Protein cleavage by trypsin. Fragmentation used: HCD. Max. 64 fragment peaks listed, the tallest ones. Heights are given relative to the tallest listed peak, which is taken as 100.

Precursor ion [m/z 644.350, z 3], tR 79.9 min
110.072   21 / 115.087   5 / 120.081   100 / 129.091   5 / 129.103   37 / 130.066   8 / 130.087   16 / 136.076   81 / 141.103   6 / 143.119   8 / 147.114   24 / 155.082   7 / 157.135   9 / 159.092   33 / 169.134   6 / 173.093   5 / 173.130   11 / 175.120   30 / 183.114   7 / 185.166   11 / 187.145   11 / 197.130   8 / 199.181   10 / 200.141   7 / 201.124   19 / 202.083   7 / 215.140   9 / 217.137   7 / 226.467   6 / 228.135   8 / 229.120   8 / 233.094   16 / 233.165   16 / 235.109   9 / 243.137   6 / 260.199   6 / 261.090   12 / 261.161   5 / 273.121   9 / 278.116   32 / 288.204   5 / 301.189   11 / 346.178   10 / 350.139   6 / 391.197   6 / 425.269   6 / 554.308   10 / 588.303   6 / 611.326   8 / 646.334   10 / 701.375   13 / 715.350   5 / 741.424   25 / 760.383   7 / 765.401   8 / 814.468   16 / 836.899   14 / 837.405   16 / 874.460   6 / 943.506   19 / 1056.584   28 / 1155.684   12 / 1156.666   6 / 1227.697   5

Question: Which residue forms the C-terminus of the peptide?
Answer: R, that is, arginine.

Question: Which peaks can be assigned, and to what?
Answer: 175.120: y1+ +R | 288.204: y2+ +I | 425.269: y3+ +H | 554.308: y4+ +E | 701.375: y5+ +F | 814.468: y6+ +L | 943.506: y7+ +E | 1056.584: y8+ +L | 278.116: b2+ +YN | 391.197: b3+ +L | 261.090: b2-NH3+ | 200.141: internal NL-CO | 202.083: internal NS | 215.140: internal LE-CO | 228.135: internal NL | 233.165: internal LF-CO | 243.137: internal LE | 261.161: internal LF | 273.121: internal NSA | 110.072: imm(H) | 120.081: imm(F) | 136.076: imm(Y)

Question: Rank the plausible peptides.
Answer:
1) YNLLNSAVLELFEHIR (confidence 0.99)

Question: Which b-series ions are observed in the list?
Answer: b2 and b3.

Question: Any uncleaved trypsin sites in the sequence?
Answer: No missed cleavages.

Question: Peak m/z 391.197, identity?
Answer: At m/z 391.197: b3+, corresponding to the first 3 residues (YNL), charge 1+.

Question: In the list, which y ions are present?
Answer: y1, y2, y3, y4, y5, y6, y7 and y8.